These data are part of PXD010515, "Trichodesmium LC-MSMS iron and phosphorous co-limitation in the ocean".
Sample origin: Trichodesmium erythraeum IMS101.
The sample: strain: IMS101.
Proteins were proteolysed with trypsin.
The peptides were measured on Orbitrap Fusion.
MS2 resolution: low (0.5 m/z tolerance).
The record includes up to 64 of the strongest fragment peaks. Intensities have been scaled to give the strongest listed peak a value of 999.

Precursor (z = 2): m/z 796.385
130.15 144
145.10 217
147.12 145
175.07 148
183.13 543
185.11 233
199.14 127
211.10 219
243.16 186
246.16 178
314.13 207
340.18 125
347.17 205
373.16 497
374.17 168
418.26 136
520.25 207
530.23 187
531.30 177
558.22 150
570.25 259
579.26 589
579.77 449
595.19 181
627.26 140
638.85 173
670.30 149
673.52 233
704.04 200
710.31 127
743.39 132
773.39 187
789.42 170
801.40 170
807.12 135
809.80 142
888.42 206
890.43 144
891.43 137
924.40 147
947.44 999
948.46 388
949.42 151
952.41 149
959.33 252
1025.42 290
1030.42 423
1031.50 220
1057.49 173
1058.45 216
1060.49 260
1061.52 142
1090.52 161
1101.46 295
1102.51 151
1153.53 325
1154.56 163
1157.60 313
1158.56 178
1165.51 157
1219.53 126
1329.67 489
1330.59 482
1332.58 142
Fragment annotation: 175.07 is y1 +R, 952.41 is y8, 1165.51 is y11 +AAA, 185.11 is b2 +LA
Hits: {"LALEAAADDELASM[Oxidation]R": "50%"}
Precursor neutral mass: 1590.755 Da